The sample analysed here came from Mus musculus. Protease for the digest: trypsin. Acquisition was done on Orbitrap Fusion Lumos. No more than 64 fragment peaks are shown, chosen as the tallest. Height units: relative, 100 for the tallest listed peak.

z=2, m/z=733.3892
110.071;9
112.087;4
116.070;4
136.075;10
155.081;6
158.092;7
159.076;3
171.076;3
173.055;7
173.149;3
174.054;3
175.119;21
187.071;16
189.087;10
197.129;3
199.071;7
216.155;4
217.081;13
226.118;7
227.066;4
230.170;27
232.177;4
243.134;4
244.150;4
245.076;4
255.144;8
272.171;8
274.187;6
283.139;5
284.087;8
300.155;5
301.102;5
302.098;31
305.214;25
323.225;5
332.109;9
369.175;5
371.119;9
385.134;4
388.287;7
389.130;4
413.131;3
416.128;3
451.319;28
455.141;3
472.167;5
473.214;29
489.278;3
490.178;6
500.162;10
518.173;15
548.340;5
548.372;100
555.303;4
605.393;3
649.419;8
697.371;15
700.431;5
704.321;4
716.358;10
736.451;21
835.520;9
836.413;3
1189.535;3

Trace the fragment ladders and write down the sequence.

The neutral mass of the precursor (m/z 733.3892, 2+) is 1464.764 Da.

The y series goes from the C-terminus, and its starting value is water plus a proton (19.018):
y1 451.319: +432.301 = K(+304.21)
y2 548.372: +97.053 = P
y3 649.419: +101.047 = T
y4 736.451: +87.032 = S
y5 835.520: +99.069 = V
From: last y ion; to: whole peptide (MH+); difference: 630.25 = a gap that this step does not resolve

b fragments, read from the N-terminus, starting with one proton (1.007):
b2 217.081: +216.074 = a mass that would fit D + T, or E + S
b3 332.109: +115.028 = D
b4 389.130: +57.021 = G
b5 518.173: +129.043 = E

Across the two ladders, b 518.173 to the complement of y 835.520: 113.09 = L/I

The steps fix [216.074]DGELVSTPK[+304.2071], where a mass stands for residues that they leave open. L is written for L/I.

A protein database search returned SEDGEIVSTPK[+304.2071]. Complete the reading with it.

SE accounts for the 216.074 gap (calc. 216.075).
Whole peptide: calculated 1464.763 Da, measured 1464.764.

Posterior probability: 99%
Peak identities:
a_2+ 189.087
b_2-H2O+ 199.071
b_2+ 217.081
internal-EDG-H2O 284.087
internal-GEI 300.155
internal-EDG 302.098
tag ion 305.214
b_3+ 332.109
b_4-H2O+ 371.119
b_4+ 389.130
y_1+ 451.319
a_5+ 490.178
b_5-H2O+ 500.162
b_5+ 518.173
y_2+ 548.372
y_3+ 649.419
y_4+ 736.451
y_5+ 835.520